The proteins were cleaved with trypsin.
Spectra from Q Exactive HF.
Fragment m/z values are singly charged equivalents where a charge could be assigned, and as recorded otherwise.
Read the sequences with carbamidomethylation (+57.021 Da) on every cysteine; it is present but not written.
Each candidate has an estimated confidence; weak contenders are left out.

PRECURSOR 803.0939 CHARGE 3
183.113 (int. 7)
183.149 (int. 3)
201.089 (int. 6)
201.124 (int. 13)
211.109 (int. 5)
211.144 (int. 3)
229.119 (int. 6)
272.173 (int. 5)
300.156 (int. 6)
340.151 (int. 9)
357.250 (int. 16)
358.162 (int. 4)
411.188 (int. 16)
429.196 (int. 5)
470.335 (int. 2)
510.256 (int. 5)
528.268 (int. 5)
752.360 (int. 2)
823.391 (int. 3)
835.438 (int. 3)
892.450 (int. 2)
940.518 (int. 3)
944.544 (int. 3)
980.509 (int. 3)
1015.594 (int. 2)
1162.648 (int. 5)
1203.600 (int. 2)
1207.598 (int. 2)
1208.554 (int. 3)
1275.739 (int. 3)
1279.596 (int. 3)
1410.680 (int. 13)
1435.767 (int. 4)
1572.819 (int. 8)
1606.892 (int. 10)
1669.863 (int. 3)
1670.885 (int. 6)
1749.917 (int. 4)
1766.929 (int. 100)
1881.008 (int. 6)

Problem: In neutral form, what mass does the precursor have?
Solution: Taking the proton mass 1.00728 off the m/z and then multiplying by 3 gives 2406.260 Da.

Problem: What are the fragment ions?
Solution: 357.250 [y3], 470.335 [y4], 944.544 [y9], 1162.648 [y11], 1275.739 [y12], 1435.767 [y13], 1572.819 [y14], 1669.863 [y15], 835.438 [y15++], 1766.929 [y16], 940.518 [y17++], 229.119 [b2], 358.162 [b3], 429.196 [b4], 528.268 [b5], 1749.917 [y16-NH3], 211.109 [b2-H2O], 340.151 [b3-H2O], 411.188 [b4-H2O], 510.256 [b5-H2O], 201.124 [a2], 183.149 [int. IP-CO], 201.089 [int. EA], 211.144 [int. IP], 300.156 [int. VEA], 752.360 [int. PPHCIF]

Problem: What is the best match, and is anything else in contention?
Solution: EVEAVIPPHCIFATNTSALPIK
How sure: 0.99

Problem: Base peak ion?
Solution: m/z 1766.929 is labelled y16, which refers to the last 16 residues (PPHCIFATNTSALPIK), charge 1+.

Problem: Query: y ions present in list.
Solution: y3, y4, y9, y11, y12, y13, y14, y15, y16 and y17.

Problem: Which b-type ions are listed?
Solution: b2, b3, b4 and b5.